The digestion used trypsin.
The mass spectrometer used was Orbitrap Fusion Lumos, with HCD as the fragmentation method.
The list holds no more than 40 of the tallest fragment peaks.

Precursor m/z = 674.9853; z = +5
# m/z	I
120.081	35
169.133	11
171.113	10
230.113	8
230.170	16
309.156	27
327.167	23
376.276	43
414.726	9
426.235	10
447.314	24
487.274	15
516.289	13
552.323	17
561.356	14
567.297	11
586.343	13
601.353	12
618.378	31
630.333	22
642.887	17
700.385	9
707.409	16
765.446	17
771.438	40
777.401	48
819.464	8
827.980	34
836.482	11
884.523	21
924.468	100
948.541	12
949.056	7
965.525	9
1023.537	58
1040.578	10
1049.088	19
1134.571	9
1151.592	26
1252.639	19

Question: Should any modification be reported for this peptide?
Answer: Yes, the peptide carries a TMT 6/10/11-plex tag on the N-terminus, a TMT 6/10/11-plex tag on K8 and a TMT 6/10/11-plex tag on K25.

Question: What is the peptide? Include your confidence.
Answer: {"(+229.16)-GAEVNQVK(+229.16)EQLLQSNPVLEAFGNAK(+229.16)": 0.99}

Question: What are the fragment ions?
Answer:
  376.276 y1
  771.438 b10++
  120.081 immonium F
  827.980 b11++
  618.378 y4
  447.314 y2
  884.523 b12++
  1049.088 b15++
  765.446 y5
  642.887 b8++
  707.409 b9++
  230.170 intact tag
  487.274 b3
  561.356 y3
  586.343 b4
  601.353 y4-NH3
  836.482 y6
  1040.578 b15-NH3++
  965.525 y7
  700.385 b5
  819.464 y6-NH3

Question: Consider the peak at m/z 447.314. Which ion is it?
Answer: At m/z 447.314 the ion is y2, which denotes the last 2 residues (AK), charge 1+.

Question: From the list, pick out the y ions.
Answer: y1, y2, y3, y4, y5, y6 and y7.

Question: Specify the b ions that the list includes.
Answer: b3, b4, b5, b8, b9, b10, b11, b12 and b15.